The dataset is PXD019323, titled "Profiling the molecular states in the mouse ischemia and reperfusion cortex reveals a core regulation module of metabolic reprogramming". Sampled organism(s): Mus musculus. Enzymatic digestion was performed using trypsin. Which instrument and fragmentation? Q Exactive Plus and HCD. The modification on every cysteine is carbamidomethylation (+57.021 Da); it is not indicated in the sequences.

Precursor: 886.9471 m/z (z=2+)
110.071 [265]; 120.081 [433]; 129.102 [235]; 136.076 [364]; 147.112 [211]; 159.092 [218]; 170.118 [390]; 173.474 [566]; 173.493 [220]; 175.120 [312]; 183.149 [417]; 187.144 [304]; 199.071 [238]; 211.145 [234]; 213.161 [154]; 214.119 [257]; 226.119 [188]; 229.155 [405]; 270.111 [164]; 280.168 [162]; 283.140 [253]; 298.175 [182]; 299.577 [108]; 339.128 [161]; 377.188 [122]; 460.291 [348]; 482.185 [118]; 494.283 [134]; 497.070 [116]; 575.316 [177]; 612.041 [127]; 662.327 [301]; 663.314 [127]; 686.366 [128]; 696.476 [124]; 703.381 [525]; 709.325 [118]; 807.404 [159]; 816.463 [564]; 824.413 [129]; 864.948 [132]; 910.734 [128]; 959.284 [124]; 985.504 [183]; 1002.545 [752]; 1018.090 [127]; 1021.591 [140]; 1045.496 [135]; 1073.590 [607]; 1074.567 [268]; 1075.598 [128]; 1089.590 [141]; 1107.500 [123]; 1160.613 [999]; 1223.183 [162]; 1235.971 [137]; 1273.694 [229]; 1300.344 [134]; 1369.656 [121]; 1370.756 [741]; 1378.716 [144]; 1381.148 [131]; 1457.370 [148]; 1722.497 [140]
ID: ESADPLSAWLQDAK[hydroxyisobutyryl]R (confidence 90%)
Mods: hydroxyisobutyrylation on K14
Theoretical neutral mass: 1771.8741 Da
Explained intensity: 39%
From protein: Plectin (Plec, Q9QXS1)
Protein positions: 1359-1373
Precursor neutral mass: 1771.880 Da
Order not fixed by the main ion series: E1-D4, A13-K14
Peak annotations:
1160.613	y9
1002.545	y7
1370.756	y11
1073.590	y8
816.463	y6
703.381	y5
460.291	y3
175.120	y1
199.071	b2-H2O
1273.694	y10
159.092	imm. W
985.504	y7-NH3
575.316	y4
270.111	b3-H2O
482.185	b5-H2O